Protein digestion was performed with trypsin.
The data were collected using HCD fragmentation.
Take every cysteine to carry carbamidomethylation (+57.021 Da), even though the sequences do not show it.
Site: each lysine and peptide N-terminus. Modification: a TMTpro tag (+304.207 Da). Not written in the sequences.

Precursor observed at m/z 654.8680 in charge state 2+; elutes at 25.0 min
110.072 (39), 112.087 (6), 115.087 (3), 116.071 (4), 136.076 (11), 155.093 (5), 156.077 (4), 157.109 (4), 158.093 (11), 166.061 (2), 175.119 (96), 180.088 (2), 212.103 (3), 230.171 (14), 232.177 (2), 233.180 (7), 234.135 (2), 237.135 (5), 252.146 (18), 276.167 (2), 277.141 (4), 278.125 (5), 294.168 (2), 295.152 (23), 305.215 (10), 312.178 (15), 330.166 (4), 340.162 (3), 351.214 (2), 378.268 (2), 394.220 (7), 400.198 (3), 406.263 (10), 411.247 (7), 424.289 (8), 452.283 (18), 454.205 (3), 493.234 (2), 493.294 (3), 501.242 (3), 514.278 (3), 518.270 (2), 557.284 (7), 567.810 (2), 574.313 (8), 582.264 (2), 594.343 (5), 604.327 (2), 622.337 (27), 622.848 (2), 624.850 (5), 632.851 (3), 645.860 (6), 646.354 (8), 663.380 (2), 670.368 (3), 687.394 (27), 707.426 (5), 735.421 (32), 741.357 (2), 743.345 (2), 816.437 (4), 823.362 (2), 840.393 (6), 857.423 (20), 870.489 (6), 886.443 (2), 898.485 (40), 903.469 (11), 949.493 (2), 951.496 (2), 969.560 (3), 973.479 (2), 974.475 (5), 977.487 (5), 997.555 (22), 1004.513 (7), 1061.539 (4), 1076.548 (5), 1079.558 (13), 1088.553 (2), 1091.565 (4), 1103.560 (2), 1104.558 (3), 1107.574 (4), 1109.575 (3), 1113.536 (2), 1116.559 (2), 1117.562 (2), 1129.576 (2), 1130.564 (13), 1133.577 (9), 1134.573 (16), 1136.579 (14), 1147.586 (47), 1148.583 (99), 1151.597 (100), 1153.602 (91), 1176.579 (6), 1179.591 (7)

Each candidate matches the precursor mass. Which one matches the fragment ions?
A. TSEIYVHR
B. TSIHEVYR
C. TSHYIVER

A fits best. The counts of b and y ions that match are 14 for A, 6 for B and 6 for C.

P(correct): 0.99
Peaks accounted for: 175.12 = y1, 898.49 = b5, 110.07 = immonium H, 735.42 = b4, 687.39 = y5, 622.34 = b3, 295.15 = y2-NH3, 997.56 = b6, 312.18 = y2, 158.09 = y1-NH3, 136.08 = immonium Y, 903.47 = y7, 305.22 = cleaved tag, 406.26 = b1, 646.35 = p-NH3^2+, 574.31 = y4, 557.28 = y4-NH3, 411.25 = y3, 394.22 = y3-NH3, 112.09 = immonium R-NH3, 870.49 = a5, 645.86 = p-H2O^2+, 594.34 = a3, 707.43 = a4, 816.44 = y6, 157.11 = y1-H2O, 330.17 = int SEI, 493.29 = b2, 400.20 = int YVH, 670.37 = y5-NH3, 969.56 = a6, 378.27 = a1, 567.81 = b7^2+, 294.17 = y2-H2O, 604.33 = b3-H2O, 886.44 = y7-NH3